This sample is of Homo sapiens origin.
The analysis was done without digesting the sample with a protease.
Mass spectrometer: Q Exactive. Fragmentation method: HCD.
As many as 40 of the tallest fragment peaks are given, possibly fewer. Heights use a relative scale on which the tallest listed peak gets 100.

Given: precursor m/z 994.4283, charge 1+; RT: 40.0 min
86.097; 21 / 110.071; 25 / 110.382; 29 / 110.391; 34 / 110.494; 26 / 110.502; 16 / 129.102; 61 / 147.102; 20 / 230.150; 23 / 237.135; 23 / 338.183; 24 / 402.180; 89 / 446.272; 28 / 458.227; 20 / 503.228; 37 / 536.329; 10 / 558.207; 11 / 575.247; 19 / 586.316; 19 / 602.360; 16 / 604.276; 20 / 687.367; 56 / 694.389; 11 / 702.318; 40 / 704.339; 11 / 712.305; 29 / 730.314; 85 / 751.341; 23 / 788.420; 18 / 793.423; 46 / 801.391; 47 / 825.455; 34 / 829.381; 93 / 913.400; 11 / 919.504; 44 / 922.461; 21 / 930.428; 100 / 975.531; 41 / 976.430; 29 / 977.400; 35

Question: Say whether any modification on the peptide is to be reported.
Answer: Yep: oxidation on M8.

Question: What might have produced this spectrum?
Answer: {"NEFTTHVM(+15.99)": "very high"}

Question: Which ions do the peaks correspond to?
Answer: imm H (110.071), y3-CH4SO (338.183), y3 (402.180), y4 (503.228), b5-H2O (575.247), y5 (604.276), a6 (702.318), b6-H2O (712.305), b6 (730.314), y6 (751.341), a7 (801.391), b7 (829.381), precursor-CH4SO (930.428), precursor-NH3 (977.400)

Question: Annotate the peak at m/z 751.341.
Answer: m/z 751.341, ion y6, the last 6 residues (FTTHVM), charge 1+.

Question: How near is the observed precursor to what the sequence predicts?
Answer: That is an error of -1.6 ppm, since the calculated m/z is 994.4299.

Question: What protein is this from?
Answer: Pre-B-cell leukemia transcription factor 1 (PBX1, P40424), residues 173 to 180; number of other genes with the same peptide: 2.